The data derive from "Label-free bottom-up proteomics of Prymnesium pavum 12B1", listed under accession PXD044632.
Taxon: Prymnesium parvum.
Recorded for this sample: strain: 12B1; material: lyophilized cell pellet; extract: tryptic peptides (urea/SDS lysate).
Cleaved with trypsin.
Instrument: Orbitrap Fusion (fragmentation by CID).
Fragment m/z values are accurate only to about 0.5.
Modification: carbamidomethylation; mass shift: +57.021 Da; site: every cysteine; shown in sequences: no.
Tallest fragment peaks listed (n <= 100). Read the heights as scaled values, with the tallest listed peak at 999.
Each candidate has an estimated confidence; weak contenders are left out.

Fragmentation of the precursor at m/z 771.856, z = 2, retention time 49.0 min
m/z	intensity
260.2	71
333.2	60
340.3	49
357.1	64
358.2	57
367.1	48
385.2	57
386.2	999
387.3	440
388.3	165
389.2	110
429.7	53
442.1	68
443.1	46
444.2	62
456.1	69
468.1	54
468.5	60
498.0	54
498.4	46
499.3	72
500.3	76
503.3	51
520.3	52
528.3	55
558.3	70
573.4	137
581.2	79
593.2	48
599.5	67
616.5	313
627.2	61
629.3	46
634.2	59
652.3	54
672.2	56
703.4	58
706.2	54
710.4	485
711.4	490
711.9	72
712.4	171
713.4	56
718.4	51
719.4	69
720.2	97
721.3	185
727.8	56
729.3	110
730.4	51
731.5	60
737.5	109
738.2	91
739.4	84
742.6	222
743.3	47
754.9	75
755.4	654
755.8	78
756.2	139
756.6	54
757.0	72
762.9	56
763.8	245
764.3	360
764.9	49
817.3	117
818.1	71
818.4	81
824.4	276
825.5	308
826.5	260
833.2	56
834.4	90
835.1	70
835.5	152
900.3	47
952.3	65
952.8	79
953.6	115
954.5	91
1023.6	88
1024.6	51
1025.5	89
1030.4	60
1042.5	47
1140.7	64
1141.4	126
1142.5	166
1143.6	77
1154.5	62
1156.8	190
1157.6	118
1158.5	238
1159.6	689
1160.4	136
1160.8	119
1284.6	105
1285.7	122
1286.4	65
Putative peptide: MQEMAQNPNLPNR
Match confidence: confident, 99%
Monoisotopic mass: 1541.7079 Da | Matched intensity: 19% | Bonds covered: 8 of 12 | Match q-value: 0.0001 | Source protein: Eukaryotic translation initiation factor 4 gamma 2 (AB1Y20_001368, A0AB34K842) | Order not fixed by the main ion series: M1-Q2, P8-N9, P11-R13
Identified fragments: 260.2 [b2], 386.2 [y3], 499.3 [y4], 520.3 [b4], 573.4 [b5-H2O], 710.4 [y6], 719.4 [b6], 824.4 [y7], 833.2 [b7], 952.3 [y8], 1023.6 [y9], 1024.6 [y9 isotope], 1154.5 [y10]